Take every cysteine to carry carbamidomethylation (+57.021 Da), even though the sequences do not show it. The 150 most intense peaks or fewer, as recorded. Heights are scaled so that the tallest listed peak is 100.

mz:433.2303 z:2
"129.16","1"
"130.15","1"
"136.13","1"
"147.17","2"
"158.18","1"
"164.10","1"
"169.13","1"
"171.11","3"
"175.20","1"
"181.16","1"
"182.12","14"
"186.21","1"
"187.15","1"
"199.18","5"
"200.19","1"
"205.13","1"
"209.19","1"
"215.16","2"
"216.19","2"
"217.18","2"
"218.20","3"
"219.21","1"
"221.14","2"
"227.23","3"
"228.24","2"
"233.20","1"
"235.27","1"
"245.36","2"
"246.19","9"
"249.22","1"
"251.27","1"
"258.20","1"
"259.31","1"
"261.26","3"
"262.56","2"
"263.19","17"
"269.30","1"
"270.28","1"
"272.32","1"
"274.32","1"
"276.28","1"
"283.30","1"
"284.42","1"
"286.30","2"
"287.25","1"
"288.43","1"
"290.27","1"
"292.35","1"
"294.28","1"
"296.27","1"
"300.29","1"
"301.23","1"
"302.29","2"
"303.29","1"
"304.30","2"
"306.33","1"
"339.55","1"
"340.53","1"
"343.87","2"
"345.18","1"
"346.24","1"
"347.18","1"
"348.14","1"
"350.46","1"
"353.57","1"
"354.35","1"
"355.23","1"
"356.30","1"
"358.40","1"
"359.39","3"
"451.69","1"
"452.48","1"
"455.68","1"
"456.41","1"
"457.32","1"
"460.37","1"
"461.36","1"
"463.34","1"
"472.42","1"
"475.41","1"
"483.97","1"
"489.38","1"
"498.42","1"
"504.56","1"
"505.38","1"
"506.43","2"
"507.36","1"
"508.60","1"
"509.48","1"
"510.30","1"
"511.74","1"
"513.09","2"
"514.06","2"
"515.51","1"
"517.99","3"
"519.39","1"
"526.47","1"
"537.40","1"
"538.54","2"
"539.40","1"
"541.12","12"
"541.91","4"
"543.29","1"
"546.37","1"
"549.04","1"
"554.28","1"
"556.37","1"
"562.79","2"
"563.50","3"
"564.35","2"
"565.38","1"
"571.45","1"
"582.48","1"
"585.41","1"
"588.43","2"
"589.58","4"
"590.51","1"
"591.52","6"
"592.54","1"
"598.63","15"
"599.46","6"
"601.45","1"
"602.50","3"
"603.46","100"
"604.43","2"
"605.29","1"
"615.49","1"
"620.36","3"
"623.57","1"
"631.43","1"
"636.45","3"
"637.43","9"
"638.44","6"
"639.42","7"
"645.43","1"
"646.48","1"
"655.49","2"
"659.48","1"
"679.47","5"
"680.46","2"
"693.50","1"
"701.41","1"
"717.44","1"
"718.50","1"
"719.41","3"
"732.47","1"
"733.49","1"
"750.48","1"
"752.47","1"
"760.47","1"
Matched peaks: y1 +K at 147.17, y2 +V at 246.19, y3 +L at 359.39, y4 +F at 506.43, y5 +P at 603.46, y5^2 at 302.29, b2 +DM[Oxidation] at 263.19, b5 +PFL at 620.36, b6 +V at 719.41, y5 13C at 604.43
What it could be:
#1 DM[Oxidation]PFLVK | probable, 95%
PTMs: oxidation on M2 | Molecular formula: C40H64N8O11S | Monoisotopic mass: 864.4415 Da | Mass error: +5.2 ppm | Measured neutral mass: 864.446 Da | Stretches of unproven order: D1-M2

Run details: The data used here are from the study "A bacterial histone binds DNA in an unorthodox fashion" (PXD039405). Sample conditions: organism: Bdellovibrio bacteriovorus; material: cells; extract: sucrose gradient top fraction (soluble cytosolic proteins); method: LTQ Orbitrap Velos, CID, 120 min stepped gradient. The digest was prepared with trypsin. Peptides were fragmented with CID. Fragments were measured at unit resolution, so match them within 0.5 m/z.